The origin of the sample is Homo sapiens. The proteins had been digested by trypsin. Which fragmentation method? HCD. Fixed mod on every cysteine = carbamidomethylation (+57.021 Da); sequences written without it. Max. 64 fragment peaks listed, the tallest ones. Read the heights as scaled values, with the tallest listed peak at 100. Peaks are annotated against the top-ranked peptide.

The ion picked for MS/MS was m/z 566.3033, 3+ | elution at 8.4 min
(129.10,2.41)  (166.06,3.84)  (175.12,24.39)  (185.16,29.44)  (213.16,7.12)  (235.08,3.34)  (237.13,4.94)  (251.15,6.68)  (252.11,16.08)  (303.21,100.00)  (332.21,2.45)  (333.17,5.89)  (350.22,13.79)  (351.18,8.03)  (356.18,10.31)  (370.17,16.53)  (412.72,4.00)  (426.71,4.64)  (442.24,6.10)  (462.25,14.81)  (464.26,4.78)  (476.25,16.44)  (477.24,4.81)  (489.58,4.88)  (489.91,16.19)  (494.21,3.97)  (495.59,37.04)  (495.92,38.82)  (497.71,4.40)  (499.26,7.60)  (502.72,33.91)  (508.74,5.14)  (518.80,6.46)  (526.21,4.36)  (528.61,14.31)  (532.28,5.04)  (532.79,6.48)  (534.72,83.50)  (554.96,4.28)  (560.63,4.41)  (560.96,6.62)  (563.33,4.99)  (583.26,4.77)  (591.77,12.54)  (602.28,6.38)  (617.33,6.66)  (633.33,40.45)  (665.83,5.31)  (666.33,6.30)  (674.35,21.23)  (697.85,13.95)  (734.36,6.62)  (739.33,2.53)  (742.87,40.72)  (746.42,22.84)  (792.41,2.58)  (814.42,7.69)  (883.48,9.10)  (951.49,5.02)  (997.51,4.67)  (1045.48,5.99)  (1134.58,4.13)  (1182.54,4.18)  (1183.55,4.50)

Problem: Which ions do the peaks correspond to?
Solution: 175.12 [y1 +R] | 303.21 [y2 +K] | 532.28 [y4 +ND] | 633.33 [y5 +T] | 746.42 [y6 +I] | 883.48 [y7 +H] | 442.24 [y7^2] | 997.51 [y8 +N] | 499.26 [y8^2] | 1134.58 [y9 +H] | 617.33 [y10^2 +V] | 674.35 [y11^2 +N] | 742.87 [y12^2 +H] | 495.59 [y12^3] | 792.41 [y13^2 +V] | 528.61 [y13^3] | 213.16 [b2 +LV] | 350.22 [b3 +H] | 464.26 [b4 +N] | 563.33 [b5 +V] | 951.49 [b8 +HNH] | 476.25 [b8^2] | 532.79 [b9^2 +I] | 697.85 [b12^2 +TND] | 665.83 [y11-NH3^2] | 734.36 [y12-NH3^2] | 332.21 [b3-H2O] | 185.16 [a2] | 560.63 [p-NH3^3] | 237.13 [int(VH)] | 251.15 [int(HI)] | 252.11 [int(HN)] | 351.18 [int(VHN)] | 495.92 [y12^3 M+1] | 560.96 [p-NH3^3 M+1] | 666.33 [y11-NH3^2 M+1]

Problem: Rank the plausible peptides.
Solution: LVHNVHNHITNDKR
Match probability: 99%
Lower-ranked matches: none found